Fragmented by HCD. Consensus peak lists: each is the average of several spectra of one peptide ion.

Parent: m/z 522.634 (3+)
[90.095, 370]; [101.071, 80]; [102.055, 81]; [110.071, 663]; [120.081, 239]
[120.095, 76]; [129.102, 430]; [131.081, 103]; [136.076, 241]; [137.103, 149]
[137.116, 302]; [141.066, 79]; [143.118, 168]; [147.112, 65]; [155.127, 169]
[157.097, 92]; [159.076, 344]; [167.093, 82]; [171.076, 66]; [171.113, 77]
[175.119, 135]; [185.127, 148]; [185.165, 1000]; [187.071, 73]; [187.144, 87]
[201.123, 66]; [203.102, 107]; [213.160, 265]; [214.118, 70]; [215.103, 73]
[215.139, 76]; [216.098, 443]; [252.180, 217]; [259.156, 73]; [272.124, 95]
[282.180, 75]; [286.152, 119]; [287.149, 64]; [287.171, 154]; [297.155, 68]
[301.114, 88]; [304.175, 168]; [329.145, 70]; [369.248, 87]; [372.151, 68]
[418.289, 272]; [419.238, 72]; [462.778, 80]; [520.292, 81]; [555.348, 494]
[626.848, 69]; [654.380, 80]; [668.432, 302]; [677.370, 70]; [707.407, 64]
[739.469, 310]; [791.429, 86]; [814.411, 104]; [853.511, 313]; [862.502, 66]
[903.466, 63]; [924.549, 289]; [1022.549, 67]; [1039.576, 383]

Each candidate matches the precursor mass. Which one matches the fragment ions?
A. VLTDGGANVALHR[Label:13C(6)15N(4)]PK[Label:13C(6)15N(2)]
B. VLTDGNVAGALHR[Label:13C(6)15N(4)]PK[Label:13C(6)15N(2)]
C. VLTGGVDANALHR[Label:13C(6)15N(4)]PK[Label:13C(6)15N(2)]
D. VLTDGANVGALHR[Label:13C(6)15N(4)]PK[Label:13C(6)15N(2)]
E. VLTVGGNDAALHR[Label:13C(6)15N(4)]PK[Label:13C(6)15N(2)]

The peptide is VLTGGVDANALHR[Label:13C(6)15N(4)]PK[Label:13C(6)15N(2)] (C). Matched b and y ions per candidate: 9 for A, 9 for B, 14 for C, 9 for D and 11 for E.

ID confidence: very strong, 99%
Peak assignments:
m/z 110.071: H immonium
m/z 129.102: int GV-CO
m/z 131.081: int TG-CO
m/z 137.116: y1-H2O
m/z 141.066: int TG-H2O
m/z 155.127: y1
m/z 157.097: int GV
m/z 159.076: int TG
m/z 185.127: int AL
m/z 185.165: a2
m/z 187.071: int DA
m/z 187.144: int LT-CO
m/z 213.160: b2
m/z 214.118: int GGV
m/z 215.103: int VD
m/z 215.139: int LT
m/z 216.098: int TGG
m/z 252.180: y2
m/z 272.124: int GVD
m/z 301.114: int DAN
m/z 304.175: int HR[Label:13C(6)15N(4)]
m/z 329.145: int GGVD
m/z 372.151: int DANA
m/z 418.289: y3
m/z 462.778: y8 2+
m/z 520.292: y9 2+
m/z 555.348: y4
m/z 626.848: y12 2+
m/z 668.432: y5
m/z 677.370: y13 2+
m/z 739.469: y6
m/z 853.511: y7
m/z 924.549: y8
m/z 1022.549: y9-NH3
m/z 1039.576: y9